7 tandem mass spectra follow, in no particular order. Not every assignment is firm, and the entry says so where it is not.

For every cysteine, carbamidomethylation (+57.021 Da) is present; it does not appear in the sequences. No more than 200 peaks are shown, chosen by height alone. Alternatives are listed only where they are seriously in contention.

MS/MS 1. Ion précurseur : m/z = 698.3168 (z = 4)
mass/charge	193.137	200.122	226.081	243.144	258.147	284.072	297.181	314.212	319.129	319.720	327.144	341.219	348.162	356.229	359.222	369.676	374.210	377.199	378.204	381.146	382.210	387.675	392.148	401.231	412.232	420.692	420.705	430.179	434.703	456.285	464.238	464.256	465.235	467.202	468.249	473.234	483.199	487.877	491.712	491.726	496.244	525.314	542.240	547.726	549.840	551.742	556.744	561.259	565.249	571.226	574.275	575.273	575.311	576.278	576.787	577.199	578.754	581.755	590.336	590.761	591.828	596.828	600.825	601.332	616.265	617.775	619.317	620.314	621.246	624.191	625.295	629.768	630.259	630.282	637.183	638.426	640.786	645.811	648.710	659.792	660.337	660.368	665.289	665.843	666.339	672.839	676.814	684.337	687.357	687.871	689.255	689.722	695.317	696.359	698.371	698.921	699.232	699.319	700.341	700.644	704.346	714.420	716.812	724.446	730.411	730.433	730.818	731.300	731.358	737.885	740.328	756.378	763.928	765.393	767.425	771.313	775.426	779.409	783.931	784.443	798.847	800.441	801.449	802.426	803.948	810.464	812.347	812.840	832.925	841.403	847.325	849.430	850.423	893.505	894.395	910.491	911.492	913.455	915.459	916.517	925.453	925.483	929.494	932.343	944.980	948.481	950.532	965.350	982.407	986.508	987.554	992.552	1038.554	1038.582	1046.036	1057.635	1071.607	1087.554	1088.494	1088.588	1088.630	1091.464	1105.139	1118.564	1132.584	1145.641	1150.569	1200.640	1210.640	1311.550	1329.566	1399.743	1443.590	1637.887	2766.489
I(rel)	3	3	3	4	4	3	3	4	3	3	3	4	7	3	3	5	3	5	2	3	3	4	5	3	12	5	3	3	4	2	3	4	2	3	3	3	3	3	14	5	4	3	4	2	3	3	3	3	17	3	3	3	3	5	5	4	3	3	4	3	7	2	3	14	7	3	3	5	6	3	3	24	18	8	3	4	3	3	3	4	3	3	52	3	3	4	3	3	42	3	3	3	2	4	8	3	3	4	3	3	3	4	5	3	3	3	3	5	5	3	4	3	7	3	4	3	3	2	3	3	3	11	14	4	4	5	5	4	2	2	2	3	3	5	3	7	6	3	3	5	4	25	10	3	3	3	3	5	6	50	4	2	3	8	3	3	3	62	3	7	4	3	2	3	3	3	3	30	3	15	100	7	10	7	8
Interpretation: RSHQDNEDFEAMYELDGDLIHQK
How sure: 90%
Monoisotopic mass: 2789.2351 Da; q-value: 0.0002
Interpreted peaks: 258.147 y2-NH3; 369.676 b6++; 392.148 EDF internal; 412.232 y3; 483.199 b8-NH3++; 491.712 b8++; 525.314 y4; 565.249 b9++; 575.311 y10-H2O++; 621.246 b10-NH3++; 629.768 b10++; 665.289 b11++; 665.843 y11++; 666.339 y11++ iso1; 730.818 b12++; 731.358 y12++; 810.464 y7; 812.347 b13++; 925.483 y8; 982.407 b8; 1038.554 y9; 1150.569 y10-NH3; 1311.550 b11-H2O; 1329.566 b11; 1443.590 b12-NH3

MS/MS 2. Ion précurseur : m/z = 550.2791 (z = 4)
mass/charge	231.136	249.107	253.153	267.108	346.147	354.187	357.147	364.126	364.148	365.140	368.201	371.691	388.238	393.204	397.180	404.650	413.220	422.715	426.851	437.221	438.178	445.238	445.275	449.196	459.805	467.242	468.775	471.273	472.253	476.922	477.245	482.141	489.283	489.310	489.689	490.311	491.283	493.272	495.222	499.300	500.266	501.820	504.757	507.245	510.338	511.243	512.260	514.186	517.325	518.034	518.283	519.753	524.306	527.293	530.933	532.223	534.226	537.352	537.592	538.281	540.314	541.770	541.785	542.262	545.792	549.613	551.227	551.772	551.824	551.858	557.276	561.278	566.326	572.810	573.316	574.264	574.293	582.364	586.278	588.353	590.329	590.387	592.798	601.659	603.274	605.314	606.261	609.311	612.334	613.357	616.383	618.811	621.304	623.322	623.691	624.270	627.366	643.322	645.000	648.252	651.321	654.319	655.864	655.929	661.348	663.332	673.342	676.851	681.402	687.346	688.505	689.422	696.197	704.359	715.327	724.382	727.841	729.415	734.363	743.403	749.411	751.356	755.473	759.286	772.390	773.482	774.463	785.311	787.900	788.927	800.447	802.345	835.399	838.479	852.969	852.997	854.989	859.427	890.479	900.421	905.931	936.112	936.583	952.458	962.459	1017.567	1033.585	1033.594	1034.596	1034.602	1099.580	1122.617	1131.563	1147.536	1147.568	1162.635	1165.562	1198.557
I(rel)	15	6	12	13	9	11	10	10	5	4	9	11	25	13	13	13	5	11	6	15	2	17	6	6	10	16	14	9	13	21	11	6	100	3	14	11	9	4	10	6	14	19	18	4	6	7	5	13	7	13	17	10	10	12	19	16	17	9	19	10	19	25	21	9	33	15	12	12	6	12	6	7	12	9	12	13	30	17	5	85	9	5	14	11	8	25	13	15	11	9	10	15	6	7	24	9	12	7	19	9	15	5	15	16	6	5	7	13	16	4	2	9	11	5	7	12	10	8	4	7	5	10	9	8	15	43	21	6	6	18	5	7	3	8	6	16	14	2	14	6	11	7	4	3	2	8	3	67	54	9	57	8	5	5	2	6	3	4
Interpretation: EHDIEKHFEPYGKVTNVR
How sure: 90%
Monoisotopic mass: 2197.0916 Da; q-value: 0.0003
Interpreted peaks: 267.108 b2; 364.126 b3-H2O; 388.238 y3; 468.775 y8++; 471.273 y4-H2O; 472.253 y4-NH3; 489.283 y4; 495.222 b4; 537.592 b13+++; 545.792 precursor-H2O++++; 572.810 y10-H2O++; 573.316 y10-NH3++; 574.264 b9-H2O++; 588.353 y5; 606.261 b5-H2O; 624.270 b5; 734.363 b6-H2O; 755.473 y7-H2O; 773.482 y7; 905.931 b15++; 1033.594 y9; 1034.596 y9 iso1; 1034.602 y9 iso1; 1147.536 b9-H2O; 1162.635 y10; 1165.562 b9

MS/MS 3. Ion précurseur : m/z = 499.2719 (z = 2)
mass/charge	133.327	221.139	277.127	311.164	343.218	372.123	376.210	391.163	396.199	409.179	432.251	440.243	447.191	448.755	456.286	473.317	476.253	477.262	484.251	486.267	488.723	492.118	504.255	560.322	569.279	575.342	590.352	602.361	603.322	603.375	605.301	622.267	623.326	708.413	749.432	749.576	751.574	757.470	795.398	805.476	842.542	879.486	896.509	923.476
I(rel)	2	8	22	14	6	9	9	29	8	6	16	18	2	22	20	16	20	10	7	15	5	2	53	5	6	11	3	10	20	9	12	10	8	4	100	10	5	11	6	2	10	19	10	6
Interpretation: TFFENLVK
How sure: 95%
Monoisotopic mass: 996.5280 Da; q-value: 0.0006; From protein: Probable E3 ubiquitin-protein ligase ARI5 (ARI5, Q8L829); Protein's organism: Arabidopsis thaliana
Interpreted peaks: 396.199 b3; 440.243 y7-NH3++; 448.755 y7++; 456.286 y4-NH3; 473.317 y4; 504.255 FENL internal; 602.361 y5; 622.267 b5-NH3; 749.432 y6; 896.509 y7

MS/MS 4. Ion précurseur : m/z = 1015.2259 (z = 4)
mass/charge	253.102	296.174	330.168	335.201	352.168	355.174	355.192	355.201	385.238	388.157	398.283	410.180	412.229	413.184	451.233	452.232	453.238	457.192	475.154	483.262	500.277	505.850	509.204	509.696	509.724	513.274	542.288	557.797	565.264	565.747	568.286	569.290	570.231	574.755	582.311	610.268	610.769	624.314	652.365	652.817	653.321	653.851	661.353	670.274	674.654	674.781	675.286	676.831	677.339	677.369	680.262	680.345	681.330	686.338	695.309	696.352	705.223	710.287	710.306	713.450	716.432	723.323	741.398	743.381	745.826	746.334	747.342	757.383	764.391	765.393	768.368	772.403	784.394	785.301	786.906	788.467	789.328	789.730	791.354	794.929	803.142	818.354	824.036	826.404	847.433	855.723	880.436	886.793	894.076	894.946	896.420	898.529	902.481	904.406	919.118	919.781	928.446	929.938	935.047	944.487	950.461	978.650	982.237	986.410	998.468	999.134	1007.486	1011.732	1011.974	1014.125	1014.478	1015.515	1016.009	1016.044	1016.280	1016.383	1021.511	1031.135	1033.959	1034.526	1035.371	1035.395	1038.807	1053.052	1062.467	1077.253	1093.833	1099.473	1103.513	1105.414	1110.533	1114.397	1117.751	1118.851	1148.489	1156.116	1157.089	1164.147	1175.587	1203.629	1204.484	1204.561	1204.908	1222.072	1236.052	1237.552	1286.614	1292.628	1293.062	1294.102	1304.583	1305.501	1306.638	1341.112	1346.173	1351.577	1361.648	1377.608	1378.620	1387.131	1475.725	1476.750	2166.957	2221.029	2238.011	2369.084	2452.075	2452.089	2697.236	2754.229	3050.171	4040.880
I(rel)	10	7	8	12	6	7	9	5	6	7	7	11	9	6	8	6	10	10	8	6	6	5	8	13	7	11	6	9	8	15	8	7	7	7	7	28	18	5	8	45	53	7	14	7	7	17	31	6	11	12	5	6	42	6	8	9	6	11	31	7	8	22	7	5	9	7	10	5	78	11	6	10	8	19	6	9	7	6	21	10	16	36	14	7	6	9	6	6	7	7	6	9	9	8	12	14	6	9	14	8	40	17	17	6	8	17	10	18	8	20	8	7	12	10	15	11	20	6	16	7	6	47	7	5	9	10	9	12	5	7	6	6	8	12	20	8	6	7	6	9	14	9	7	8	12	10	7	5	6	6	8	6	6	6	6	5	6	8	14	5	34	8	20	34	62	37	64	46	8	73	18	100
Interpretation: HMNADTDYSIAEAAFNKGETAMTINGPWAWSNIDTSK
How sure: 90%
Monoisotopic mass: 4056.8258 Da; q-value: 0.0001; From protein: Maltose/maltodextrin-binding periplasmic protein (malE, P0AEX9); Protein's organism: Escherichia coli
Interpreted peaks: 330.168 y6-H2O++; 335.201 y3; 509.204 b9-H2O++; 509.696 b9-NH3++; 565.747 b10-H2O++; 610.268 b11++; 610.769 b11++ iso1; 652.817 y11++; 653.321 y11++ iso1; 670.274 b6; 674.781 b12++; 677.339 y6; 681.330 y12++; 710.287 b13++; 745.826 b14++; 746.334 b14++ iso1; 747.342 y7-NH3; 764.391 y7; 765.393 y7 iso1; 785.301 b7; 824.036 b23+++; 880.436 y24+++; 950.461 y8; 1021.511 y9; 1035.395 b9; 1148.489 b10; 1286.614 y11-H2O; 1304.583 b36+++; 1361.648 y12; 1377.608 b26++; 1475.725 y13; 2166.957 b20; 2238.011 b21; 2369.084 b22; 2452.075 b23-H2O; 2697.236 b25; 2754.229 b26

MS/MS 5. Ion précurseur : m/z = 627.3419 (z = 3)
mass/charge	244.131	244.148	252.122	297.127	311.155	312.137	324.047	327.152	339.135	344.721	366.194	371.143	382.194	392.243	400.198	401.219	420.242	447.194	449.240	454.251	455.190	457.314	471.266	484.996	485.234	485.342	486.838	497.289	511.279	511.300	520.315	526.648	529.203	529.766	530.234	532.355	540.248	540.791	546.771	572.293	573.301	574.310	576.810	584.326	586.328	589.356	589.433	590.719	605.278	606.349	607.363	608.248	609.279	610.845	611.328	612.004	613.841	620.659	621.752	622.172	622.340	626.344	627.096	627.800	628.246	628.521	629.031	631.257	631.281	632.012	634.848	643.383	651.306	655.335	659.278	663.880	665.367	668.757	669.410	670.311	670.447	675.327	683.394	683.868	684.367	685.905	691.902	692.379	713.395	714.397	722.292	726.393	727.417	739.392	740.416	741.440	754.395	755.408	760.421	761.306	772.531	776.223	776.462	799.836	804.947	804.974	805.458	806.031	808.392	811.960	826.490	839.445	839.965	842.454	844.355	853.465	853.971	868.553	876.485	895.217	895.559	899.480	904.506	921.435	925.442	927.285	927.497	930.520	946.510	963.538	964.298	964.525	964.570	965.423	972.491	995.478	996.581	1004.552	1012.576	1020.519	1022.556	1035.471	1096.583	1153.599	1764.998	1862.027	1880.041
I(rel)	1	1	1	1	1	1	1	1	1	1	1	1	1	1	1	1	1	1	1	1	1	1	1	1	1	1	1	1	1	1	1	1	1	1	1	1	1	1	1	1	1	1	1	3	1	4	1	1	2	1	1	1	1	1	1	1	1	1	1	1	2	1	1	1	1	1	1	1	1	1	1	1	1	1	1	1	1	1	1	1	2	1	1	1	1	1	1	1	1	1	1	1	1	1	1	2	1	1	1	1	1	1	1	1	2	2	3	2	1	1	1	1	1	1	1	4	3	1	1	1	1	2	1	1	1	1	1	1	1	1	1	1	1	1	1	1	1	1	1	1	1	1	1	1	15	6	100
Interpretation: DRGAVIGGVRGEAGALPER
How sure: 90%
Monoisotopic mass: 1879.0024 Da; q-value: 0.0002
Interpreted peaks: 244.148 a2; 311.155 b3-H2O; 312.137 b3-NH3; 382.194 b4-H2O; 400.198 b4; 401.219 y3; 497.289 y4-NH3; 511.279 b11-NH3++; 584.326 b12++; 606.349 y12++; 610.845 b13-H2O++; 611.328 b13-NH3++; 634.848 y13++; 683.868 b15++; 684.367 b15++ iso1; 713.395 y7; 726.393 b8; 740.416 b16++; 804.947 y17++; 842.454 y8; 853.465 b18++; 853.971 b18++ iso1; 899.480 y9; 1764.998 y18; 1880.041 precursor

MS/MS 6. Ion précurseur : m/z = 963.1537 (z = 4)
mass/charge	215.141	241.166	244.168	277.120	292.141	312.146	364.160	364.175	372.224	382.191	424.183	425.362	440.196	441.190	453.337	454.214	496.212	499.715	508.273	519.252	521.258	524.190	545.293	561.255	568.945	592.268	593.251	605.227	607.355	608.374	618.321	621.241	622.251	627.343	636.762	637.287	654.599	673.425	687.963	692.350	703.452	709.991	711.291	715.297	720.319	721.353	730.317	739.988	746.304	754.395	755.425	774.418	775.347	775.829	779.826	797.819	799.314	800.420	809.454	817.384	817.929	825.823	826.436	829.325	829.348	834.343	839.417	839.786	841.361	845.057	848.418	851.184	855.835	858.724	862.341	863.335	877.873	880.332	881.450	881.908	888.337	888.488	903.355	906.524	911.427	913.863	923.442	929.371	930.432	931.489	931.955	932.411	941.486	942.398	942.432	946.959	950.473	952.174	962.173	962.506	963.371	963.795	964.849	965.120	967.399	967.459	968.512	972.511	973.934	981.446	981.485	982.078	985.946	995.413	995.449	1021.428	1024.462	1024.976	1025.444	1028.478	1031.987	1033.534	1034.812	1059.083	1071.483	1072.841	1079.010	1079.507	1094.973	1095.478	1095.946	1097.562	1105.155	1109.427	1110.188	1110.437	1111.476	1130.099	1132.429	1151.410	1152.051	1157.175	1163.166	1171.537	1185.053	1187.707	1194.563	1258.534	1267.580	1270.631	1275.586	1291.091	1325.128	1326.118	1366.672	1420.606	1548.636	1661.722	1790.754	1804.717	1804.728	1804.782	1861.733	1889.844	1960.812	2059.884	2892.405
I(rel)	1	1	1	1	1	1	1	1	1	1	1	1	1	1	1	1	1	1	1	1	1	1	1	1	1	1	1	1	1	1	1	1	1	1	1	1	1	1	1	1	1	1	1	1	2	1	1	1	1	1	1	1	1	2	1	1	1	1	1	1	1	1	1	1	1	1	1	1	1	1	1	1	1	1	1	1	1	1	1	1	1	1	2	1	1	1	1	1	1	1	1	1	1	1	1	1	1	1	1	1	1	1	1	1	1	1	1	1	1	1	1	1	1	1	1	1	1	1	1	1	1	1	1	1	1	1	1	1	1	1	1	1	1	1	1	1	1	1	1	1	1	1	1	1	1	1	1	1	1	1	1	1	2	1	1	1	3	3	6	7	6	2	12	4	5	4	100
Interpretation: SFECPVCTQYFELEVVGPGGPPDGHGDEDDEHHH
How sure: 60%
Interpreted peaks: 364.160 b3; 519.252 FELE internal; 524.190 b4; 593.251 a5; 605.227 y10-H2O++; 621.241 b5; 720.319 b6; 730.317 y21+++; 825.823 y15++; 862.341 b7-H2O; 1021.428 y20-H2O++; 1094.973 y21++; 1095.478 y21++ iso1; 1548.636 b12; 1661.722 b13; 1790.754 b14; 1804.717 y17; 1861.733 y18; 1889.844 b15; 1960.812 y19; 2059.884 y20

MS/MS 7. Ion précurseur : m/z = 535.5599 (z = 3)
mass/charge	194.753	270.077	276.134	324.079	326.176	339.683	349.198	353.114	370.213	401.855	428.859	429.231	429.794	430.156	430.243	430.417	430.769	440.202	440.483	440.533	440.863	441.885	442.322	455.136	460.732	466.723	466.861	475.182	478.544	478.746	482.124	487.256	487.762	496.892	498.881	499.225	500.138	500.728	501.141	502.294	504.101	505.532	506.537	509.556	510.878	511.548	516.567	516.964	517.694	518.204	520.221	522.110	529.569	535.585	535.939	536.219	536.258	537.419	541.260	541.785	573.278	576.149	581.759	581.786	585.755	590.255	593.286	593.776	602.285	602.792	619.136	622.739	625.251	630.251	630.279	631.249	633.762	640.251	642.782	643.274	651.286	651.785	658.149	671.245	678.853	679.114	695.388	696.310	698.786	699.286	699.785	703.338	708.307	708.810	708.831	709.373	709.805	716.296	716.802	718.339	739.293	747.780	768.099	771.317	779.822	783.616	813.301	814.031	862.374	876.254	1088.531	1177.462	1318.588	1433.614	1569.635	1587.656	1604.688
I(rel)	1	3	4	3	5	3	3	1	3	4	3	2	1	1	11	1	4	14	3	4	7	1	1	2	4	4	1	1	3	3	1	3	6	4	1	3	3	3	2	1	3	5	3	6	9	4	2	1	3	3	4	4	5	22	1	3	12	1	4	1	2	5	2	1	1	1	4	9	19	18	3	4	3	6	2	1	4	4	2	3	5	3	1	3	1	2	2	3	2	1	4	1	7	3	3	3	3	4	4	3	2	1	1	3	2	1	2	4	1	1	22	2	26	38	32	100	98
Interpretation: GNDDDDDEQRRNR
How sure: 90%
Monoisotopic mass: 1603.6571 Da; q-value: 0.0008
Interpreted peaks: 270.077 b3-NH3; 440.202 y10+++; 440.533 y10+++ iso1; 478.544 y11+++; 478.746 y7-NH3++; 487.256 y7++; 593.776 y9-NH3++; 602.285 y9++; 651.286 y10-NH3++; 651.785 y10-NH3++ iso1; 708.307 y11-H2O++; 708.810 y11-H2O++ iso1; 876.254 b8; 1088.531 y8; 1318.588 y10; 1433.614 y11; 1604.688 precursor

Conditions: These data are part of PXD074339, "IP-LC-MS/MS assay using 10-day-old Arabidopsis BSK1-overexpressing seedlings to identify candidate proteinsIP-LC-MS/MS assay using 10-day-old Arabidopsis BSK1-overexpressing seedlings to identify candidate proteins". The sample material stems from Arabidopsis thaliana. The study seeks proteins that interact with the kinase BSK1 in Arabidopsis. Recorded for this sample: material: seedlings; time: 10 days; extract: anti-GFP immunoprecipitation. Proteins were subjected to digestion with trypsin. The spectra come from timsTOF Pro, and fragmentation was by CID.